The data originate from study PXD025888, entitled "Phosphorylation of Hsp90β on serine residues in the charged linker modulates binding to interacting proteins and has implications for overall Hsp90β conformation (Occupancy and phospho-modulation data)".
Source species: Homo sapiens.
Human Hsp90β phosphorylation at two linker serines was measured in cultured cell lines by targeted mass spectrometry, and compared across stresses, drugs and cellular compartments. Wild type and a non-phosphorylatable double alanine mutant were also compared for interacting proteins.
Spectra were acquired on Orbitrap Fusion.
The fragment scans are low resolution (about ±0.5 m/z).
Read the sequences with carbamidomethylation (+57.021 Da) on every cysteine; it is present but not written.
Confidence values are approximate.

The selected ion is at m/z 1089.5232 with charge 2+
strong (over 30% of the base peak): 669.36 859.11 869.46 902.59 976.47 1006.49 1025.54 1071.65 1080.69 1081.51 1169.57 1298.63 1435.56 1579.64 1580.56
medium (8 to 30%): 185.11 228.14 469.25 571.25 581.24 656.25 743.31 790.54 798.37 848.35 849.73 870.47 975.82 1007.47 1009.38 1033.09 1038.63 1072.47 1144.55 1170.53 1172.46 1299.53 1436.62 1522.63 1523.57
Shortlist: {"LNFSHGSHEYHAESIANVR(+10)": "99%"}
Mods: a heavy SILAC label on R19
Calculated mass: 2177.0278 Da
Mass error: +1.9 ppm
Protein's organism: Homo sapiens
Residues whose order the peaks leave open: S14-I15, A16-V18
Annotated peaks: 185.11 -> y1 | 228.14 -> b2 | 469.25 -> y4 | 571.25 -> a5 | 581.24 -> b5-H2O | 656.25 -> b6 | 669.36 -> y6 | 743.31 -> b7 | 790.54 -> y14^2 | 798.37 -> y7 | 859.11 -> y15^2 | 869.46 -> y8 | 870.47 -> y8+i | 902.59 -> y16^2 | 975.82 -> y17^2 | 1006.49 -> y9 | 1007.47 -> y9+i | 1009.38 -> b9 | 1033.09 -> y18^2 | 1080.69 -> precursor-H2O^2 | 1144.55 -> a10 | 1169.57 -> y10 | 1170.53 -> y10+i | 1172.46 -> b10 | 1298.63 -> y11 | 1299.53 -> y11+i | 1435.56 -> y12 | 1436.62 -> y12+i | 1522.63 -> y13 | 1523.57 -> y13+i | 1579.64 -> y14 | 1580.56 -> y14+i